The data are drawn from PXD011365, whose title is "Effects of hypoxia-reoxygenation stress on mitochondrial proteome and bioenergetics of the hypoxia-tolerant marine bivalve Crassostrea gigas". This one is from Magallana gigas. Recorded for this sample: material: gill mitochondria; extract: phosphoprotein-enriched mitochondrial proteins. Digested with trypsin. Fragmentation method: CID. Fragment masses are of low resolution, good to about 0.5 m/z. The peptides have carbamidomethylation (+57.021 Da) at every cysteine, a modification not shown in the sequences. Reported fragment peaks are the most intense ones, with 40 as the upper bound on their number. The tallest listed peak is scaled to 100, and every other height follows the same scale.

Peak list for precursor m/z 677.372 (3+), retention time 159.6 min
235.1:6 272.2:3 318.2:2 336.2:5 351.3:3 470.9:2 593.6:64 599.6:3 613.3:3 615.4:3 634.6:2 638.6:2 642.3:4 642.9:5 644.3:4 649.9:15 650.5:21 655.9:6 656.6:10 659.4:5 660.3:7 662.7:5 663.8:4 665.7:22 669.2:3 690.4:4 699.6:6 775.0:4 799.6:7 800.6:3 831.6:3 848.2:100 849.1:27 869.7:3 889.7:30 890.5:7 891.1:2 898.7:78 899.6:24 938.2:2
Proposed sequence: SM[Oxidation]TPSLASAVEHLLLIFGK (confidence 0.90)
Modified residues: oxidation on M2
Monoisotopic mass: 2029.0918 Da
Matched intensity: 60%
Cleavages seen: 6 of 18
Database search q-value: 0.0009
Order not fixed by the main ion series: S1-M2, S5-L6, A7-E11, H12-I16, F17-K19
Matched peaks:
235.1 6 b2
272.2 3 unknown
318.2 2 unknown
336.2 5 b3
351.3 3 y3
470.9 2 y8++
593.6 64 y17-H2O+++
599.6 3 unknown
613.3 3 unknown
615.4 3 b6-H2O
634.6 2 unknown
638.6 2 unknown
642.3 4 unknown
642.9 5 unknown
644.3 4 unknown
649.9 15 unknown
650.5 21 unknown
655.9 6 unknown
656.6 10 unknown
659.4 5 unknown
660.3 7 unknown
662.7 5 unknown
663.8 4 unknown
665.7 22 unknown
669.2 3 unknown
690.4 4 unknown
699.6 6 y13++
775.0 4 unknown
799.6 7 y15++
800.6 3 unknown
831.6 3 unknown
848.2 100 y16++
849.1 27 unknown
869.7 3 unknown
889.7 30 y17-H2O++
890.5 7 unknown
891.1 2 unknown
898.7 78 y17++
899.6 24 unknown
938.2 2 unknown